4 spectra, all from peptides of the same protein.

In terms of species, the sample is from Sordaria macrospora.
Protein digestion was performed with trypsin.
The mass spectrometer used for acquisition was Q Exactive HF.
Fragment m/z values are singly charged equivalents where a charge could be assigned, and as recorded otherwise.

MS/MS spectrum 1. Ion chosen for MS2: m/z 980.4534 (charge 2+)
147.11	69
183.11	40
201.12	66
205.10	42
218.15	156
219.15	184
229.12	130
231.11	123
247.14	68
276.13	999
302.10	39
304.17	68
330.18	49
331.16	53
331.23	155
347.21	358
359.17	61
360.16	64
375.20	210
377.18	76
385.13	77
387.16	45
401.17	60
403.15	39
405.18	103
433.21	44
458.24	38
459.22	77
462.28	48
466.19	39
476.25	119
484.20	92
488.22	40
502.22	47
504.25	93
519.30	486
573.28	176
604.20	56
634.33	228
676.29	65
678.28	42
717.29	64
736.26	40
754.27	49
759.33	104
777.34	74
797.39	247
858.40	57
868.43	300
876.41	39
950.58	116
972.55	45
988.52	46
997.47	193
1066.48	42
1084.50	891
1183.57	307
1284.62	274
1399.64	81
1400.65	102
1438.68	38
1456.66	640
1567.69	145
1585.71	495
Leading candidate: AGFVEGDTVSEAYDGMIAK 99%
What each peak is:
147.11	69 = y1
183.11	40 = unassigned
201.12	66 = y2-NH3
205.10	42 = internal GF
218.15	156 = y2
219.15	184 = internal FV-CO
229.12	130 = internal VE
231.11	123 = unassigned
247.14	68 = internal FV
276.13	999 = b3
302.10	39 = internal EGD
304.17	68 = internal GFV
330.18	49 = unassigned
331.16	53 = unassigned
331.23	155 = y3
347.21	358 = a4
359.17	61 = unassigned
360.16	64 = unassigned
375.20	210 = b4
377.18	76 = unassigned
385.13	77 = unassigned
387.16	45 = unassigned
401.17	60 = internal VEGD
403.15	39 = internal EGDT
405.18	103 = unassigned
433.21	44 = internal GFVE
458.24	38 = unassigned
459.22	77 = unassigned
462.28	48 = y4
466.19	39 = unassigned
476.25	119 = a5
484.20	92 = unassigned
488.22	40 = unassigned
502.22	47 = unassigned
504.25	93 = b5
519.30	486 = y5
573.28	176 = unassigned
604.20	56 = unassigned
634.33	228 = y6
676.29	65 = b7
678.28	42 = unassigned
717.29	64 = unassigned
736.26	40 = unassigned
754.27	49 = unassigned
759.33	104 = b8-H2O
777.34	74 = b8
797.39	247 = y7
858.40	57 = b9-H2O
868.43	300 = y8
876.41	39 = b9
950.58	116 = unassigned
972.55	45 = unassigned
988.52	46 = unassigned
997.47	193 = y9
1066.48	42 = unassigned
1084.50	891 = y10
1183.57	307 = y11
1284.62	274 = y12
1399.64	81 = y13
1400.65	102 = unassigned
1438.68	38 = unassigned
1456.66	640 = y14
1567.69	145 = y15-H2O
1585.71	495 = y15

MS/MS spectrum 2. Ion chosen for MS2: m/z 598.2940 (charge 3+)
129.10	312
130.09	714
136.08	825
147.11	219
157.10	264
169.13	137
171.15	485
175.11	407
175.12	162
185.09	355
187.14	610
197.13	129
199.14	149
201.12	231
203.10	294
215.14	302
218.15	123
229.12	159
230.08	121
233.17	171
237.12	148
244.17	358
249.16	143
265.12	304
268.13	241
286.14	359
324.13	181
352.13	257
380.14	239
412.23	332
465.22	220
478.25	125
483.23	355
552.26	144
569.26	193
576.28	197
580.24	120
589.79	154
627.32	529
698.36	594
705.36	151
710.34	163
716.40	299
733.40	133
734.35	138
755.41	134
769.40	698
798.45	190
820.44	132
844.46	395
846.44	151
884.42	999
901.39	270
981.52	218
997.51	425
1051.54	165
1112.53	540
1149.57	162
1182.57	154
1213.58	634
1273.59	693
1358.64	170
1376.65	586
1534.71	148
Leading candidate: TTTLYTDIDAASQH[Carbamidomethyl]AK 90%
What each peak is:
129.10	312 = y1-H2O
130.09	714 = y1-NH3
136.08	825 = immonium Y
147.11	219 = y1
157.10	264 = unassigned
169.13	137 = unassigned
171.15	485 = unassigned
175.11	407 = a2
175.12	162 = unassigned
185.09	355 = b2-H2O
187.14	610 = internal TL-CO
197.13	129 = internal TL-H2O
199.14	149 = unassigned
201.12	231 = y2-NH3
203.10	294 = b2
215.14	302 = internal TL
218.15	123 = y2
229.12	159 = internal DI
230.08	121 = unassigned
233.17	171 = unassigned
237.12	148 = internal YT-CO
244.17	358 = unassigned
249.16	143 = unassigned
265.12	304 = internal YT
268.13	241 = unassigned
286.14	359 = b3-H2O
324.13	181 = unassigned
352.13	257 = unassigned
380.14	239 = internal YTD
412.23	332 = y3
465.22	220 = unassigned
478.25	125 = unassigned
483.23	355 = unassigned
552.26	144 = unassigned
569.26	193 = unassigned
576.28	197 = unassigned
580.24	120 = unassigned
589.79	154 = unassigned
627.32	529 = y5
698.36	594 = y6
705.36	151 = unassigned
710.34	163 = unassigned
716.40	299 = unassigned
733.40	133 = unassigned
734.35	138 = unassigned
755.41	134 = unassigned
769.40	698 = y7
798.45	190 = unassigned
820.44	132 = unassigned
844.46	395 = unassigned
846.44	151 = unassigned
884.42	999 = y8
901.39	270 = unassigned
981.52	218 = unassigned
997.51	425 = y9
1051.54	165 = unassigned
1112.53	540 = y10
1149.57	162 = unassigned
1182.57	154 = unassigned
1213.58	634 = y11
1273.59	693 = unassigned
1358.64	170 = y12-H2O
1376.65	586 = y12
1534.71	148 = unassigned

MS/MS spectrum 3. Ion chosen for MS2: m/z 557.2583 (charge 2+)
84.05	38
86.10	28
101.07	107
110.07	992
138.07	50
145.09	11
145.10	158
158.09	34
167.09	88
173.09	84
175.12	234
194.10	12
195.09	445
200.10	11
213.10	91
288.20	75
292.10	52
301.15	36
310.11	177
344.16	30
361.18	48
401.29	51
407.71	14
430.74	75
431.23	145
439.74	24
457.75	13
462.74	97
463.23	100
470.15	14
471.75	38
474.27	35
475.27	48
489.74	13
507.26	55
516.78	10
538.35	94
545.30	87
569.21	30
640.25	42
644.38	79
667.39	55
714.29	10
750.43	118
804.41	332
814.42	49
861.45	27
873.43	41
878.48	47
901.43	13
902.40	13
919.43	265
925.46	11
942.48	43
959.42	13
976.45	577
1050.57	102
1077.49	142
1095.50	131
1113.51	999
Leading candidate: HGN[Deamidated]C[Carbamidomethyl]VALGER 99%
What each peak is:
84.05	38 = immonium E-H2O
86.10	28 = immonium L/I
101.07	107 = unassigned
110.07	992 = immonium H
138.07	50 = unassigned
145.09	11 = unassigned
145.10	158 = unassigned
158.09	34 = y1-NH3
167.09	88 = a2
173.09	84 = unassigned
175.12	234 = y1
194.10	12 = unassigned
195.09	445 = b2
200.10	11 = unassigned
213.10	91 = unassigned
288.20	75 = unassigned
292.10	52 = b3-H2O
301.15	36 = unassigned
310.11	177 = b3
344.16	30 = y3-NH3
361.18	48 = y3
401.29	51 = unassigned
407.71	14 = unassigned
430.74	75 = unassigned
431.23	145 = unassigned
439.74	24 = unassigned
457.75	13 = unassigned
462.74	97 = unassigned
463.23	100 = unassigned
470.15	14 = b4
471.75	38 = unassigned
474.27	35 = y4
475.27	48 = unassigned
489.74	13 = unassigned
507.26	55 = unassigned
516.78	10 = unassigned
538.35	94 = unassigned
545.30	87 = y5
569.21	30 = b5
640.25	42 = b6
644.38	79 = y6
667.39	55 = unassigned
714.29	10 = unassigned
750.43	118 = unassigned
804.41	332 = y7
814.42	49 = unassigned
861.45	27 = unassigned
873.43	41 = unassigned
878.48	47 = unassigned
901.43	13 = y8-H2O
902.40	13 = y8-NH3
919.43	265 = y8
925.46	11 = unassigned
942.48	43 = unassigned
959.42	13 = y9-NH3
976.45	577 = y9
1050.57	102 = unassigned
1077.49	142 = unassigned
1095.50	131 = unassigned
1113.51	999 = precursor

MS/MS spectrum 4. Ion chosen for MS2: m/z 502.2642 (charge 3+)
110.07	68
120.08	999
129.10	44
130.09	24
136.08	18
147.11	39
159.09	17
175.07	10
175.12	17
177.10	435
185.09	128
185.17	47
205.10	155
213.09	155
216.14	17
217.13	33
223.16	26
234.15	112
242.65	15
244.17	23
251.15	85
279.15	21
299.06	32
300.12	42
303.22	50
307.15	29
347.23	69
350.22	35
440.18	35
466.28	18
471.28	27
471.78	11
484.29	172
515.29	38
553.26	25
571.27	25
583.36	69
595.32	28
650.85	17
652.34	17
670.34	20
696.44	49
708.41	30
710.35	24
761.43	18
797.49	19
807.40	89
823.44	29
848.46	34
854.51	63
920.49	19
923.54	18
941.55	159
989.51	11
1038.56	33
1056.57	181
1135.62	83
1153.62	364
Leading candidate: GFFPDSGTLVHLSK 99%
What each peak is:
110.07	68 = immonium H
120.08	999 = immonium F
129.10	44 = y1-H2O
130.09	24 = y1-NH3
136.08	18 = unassigned
147.11	39 = y1
159.09	17 = unassigned
175.07	10 = unassigned
175.12	17 = unassigned
177.10	435 = a2
185.09	128 = internal PD-CO
185.17	47 = unassigned
205.10	155 = b2
213.09	155 = internal PD
216.14	17 = y2-H2O
217.13	33 = unassigned
223.16	26 = internal HL-CO
234.15	112 = y2
242.65	15 = y4++
244.17	23 = unassigned
251.15	85 = internal HL
279.15	21 = unassigned
299.06	32 = unassigned
300.12	42 = internal PDS
303.22	50 = unassigned
307.15	29 = unassigned
347.23	69 = y3
350.22	35 = internal LVH
440.18	35 = unassigned
466.28	18 = y4-H2O
471.28	27 = y9++
471.78	11 = unassigned
484.29	172 = y4
515.29	38 = unassigned
553.26	25 = unassigned
571.27	25 = internal PDSGTL
583.36	69 = y5
595.32	28 = unassigned
650.85	17 = y12++
652.34	17 = unassigned
670.34	20 = unassigned
696.44	49 = y6
708.41	30 = unassigned
710.35	24 = unassigned
761.43	18 = unassigned
797.49	19 = y7
807.40	89 = unassigned
823.44	29 = unassigned
848.46	34 = unassigned
854.51	63 = y8
920.49	19 = unassigned
923.54	18 = y9-H2O
941.55	159 = y9
989.51	11 = unassigned
1038.56	33 = y10-H2O
1056.57	181 = y10
1135.62	83 = y11-H2O
1153.62	364 = y11

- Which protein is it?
  Uncharacterized protein (SMACR_01282, A0A8S8ZXI4).

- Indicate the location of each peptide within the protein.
  TTTLYTDIDAASQHAK (79-94), HGNCVALGER (268-277), GFFPDSGTLVHLSK (402-415), AGFVEGDTVSEAYDGMIAK (426-444).

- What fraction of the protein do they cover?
  The peptides cover 59 of the 743 residues, i.e. 8%.